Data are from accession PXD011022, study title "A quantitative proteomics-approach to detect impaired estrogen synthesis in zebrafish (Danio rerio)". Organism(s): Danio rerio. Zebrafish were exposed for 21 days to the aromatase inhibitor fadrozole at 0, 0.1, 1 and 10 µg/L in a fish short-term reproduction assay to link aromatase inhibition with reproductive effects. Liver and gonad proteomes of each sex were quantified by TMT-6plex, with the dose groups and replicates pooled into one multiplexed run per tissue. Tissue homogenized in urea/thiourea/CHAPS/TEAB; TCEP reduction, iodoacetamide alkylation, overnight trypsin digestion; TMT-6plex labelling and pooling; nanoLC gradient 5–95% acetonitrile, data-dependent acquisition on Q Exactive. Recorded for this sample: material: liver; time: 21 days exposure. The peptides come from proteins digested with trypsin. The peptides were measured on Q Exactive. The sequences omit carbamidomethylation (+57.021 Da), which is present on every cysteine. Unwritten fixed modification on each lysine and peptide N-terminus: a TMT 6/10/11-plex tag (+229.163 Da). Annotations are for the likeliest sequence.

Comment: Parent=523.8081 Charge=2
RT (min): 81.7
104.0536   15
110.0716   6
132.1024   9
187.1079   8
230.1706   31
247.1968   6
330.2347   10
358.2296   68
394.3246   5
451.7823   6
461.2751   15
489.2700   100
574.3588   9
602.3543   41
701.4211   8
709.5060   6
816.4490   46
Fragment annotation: y1 +L at 132.1024, b1 +Q at 358.2296, b2 +M at 489.2700, b3 +I at 602.3543, b4 +V at 701.4211, b5 +D at 816.4490, a1 at 330.2347, a2 at 461.2751, a3 at 574.3588, imm M at 104.0536, tag ion at 230.1706
Ranking:
1. QMIVDVL | 99%
Calculated mass: 1045.6045 Da; Mass error: -2.7 ppm; Bond coverage: 6 of 6; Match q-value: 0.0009; Protein match: 40S ribosomal protein S24 (rps24, B7ZD34); Species: Danio rerio; Neutral mass: 1045.602 Da; Specificity: one end was not made by the enzyme